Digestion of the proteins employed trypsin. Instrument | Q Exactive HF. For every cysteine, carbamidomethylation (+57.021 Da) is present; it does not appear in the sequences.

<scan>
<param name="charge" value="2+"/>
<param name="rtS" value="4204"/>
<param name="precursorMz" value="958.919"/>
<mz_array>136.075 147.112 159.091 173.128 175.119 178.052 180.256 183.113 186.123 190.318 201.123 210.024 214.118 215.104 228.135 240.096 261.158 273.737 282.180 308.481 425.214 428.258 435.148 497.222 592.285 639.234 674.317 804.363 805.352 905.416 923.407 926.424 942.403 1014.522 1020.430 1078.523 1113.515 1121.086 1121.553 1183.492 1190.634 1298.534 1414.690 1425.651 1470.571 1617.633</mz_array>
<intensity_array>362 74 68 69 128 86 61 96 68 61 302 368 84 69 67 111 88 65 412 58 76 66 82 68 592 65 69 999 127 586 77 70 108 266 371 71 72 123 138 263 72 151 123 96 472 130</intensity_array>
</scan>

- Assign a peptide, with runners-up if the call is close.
  LSVFGDDYDTPDGSCIR (0.99)

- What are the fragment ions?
  136.075 imm(Y); 173.128 a2; 175.119 y1; 183.113 b2-18; 201.123 b2; 282.180 b3-18; 435.148 internal FGDD; 592.285 y5; 804.363 y7; 905.416 y8; 1020.430 y9; 1183.492 y10; 1298.534 y11; 1470.571 y13; 1617.633 y14

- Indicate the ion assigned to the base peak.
  The ion observed at m/z 804.363 is y7. It represents the last 7 residues (PDGSCIR), charge 1+.

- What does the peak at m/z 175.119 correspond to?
  At m/z 175.119 the ion is y1, which denotes the last residue (R), charge 1+.

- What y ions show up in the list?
  y1, y5, y7, y8, y9, y10, y11, y13 and y14.

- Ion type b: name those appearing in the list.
  b2.